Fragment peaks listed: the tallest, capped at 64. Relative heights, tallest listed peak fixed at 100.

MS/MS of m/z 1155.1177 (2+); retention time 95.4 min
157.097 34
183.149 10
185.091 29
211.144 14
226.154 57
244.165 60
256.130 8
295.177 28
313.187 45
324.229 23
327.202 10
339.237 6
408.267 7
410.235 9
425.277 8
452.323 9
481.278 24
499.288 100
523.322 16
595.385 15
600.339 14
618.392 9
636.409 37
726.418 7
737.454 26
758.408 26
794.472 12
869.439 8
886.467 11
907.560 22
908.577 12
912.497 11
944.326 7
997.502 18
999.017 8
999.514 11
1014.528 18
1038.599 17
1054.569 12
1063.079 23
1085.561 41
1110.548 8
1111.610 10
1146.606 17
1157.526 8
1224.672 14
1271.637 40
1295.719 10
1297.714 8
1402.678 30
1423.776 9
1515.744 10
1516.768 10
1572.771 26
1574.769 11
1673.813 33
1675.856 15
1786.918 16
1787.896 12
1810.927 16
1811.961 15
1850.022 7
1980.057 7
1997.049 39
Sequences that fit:
1. SPKPLLTGLMWAQQGTTPGTPK	0.99
Modifications: none; Formula: C104H169N27O30S; Calculated monoisotopic mass: 2308.2249 Da; Error: -1.8 ppm; Cleavages seen: 17 of 21; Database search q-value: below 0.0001; From protein: Mannosyl-oligosaccharide glucosidase (MOGS, Q13724); Position in protein: 111-132; Organism: Homo sapiens; Neutral mass: 2308.221 Da; Order not fixed by the main ion series: G15-T16, P18-T20, P21-K22
Ion assignments:
157.097 34 a2
183.149 10 internal PL-CO
185.091 29 b2
211.144 14 internal PL
226.154 57 y2-H2O
244.165 60 y2
256.130 8 internal TPG
295.177 28 b3-H2O
313.187 45 b3
324.229 23 internal PLL
327.202 10 y3-H2O
339.237 6 internal KPL
408.267 7 unassigned
410.235 9 b4
425.277 8 internal PLLT
452.323 9 internal KPLL
481.278 24 y5-H2O
499.288 100 y5
523.322 16 b5
595.385 15 unassigned
600.339 14 y6
618.392 9 b6-H2O
636.409 37 b6
726.418 7 unassigned
737.454 26 b7
758.408 26 y8
794.472 12 b8
869.439 8 y9-NH3
886.467 11 y9
907.560 22 b9
908.577 12 unassigned
912.497 11 unassigned
944.326 7 unassigned
997.502 18 y10-NH3
999.017 8 y19^2
999.514 11 y19^2 iso1
1014.528 18 y10
1038.599 17 b10
1054.569 12 y20-NH3^2
1063.079 23 y20^2
1085.561 41 y11
1110.548 8 unassigned
1111.610 10 y21^2
1146.606 17 precursor-NH3^2
1157.526 8 unassigned
1224.672 14 b11
1271.637 40 y12
1295.719 10 b12
1297.714 8 unassigned
1402.678 30 y13
1423.776 9 b13
1515.744 10 y14
1516.768 10 unassigned
1572.771 26 y15
1574.769 11 unassigned
1673.813 33 y16
1675.856 15 unassigned
1786.918 16 y17
1787.896 12 unassigned
1810.927 16 b17
1811.961 15 unassigned
1850.022 7 unassigned
1980.057 7 y19-NH3
1997.049 39 y19

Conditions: Sample source (organism): Homo sapiens. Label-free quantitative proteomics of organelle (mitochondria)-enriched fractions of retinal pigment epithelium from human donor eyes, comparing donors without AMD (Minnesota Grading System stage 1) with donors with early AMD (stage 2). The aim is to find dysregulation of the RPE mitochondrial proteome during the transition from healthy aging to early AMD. Sample conditions: material: retinal pigment epithelium, organelle-enriched fraction; clinical group: no AMD (Minnesota Grading System stage 1). Digestion of the proteins employed trypsin. MS instrument: Orbitrap Fusion Lumos.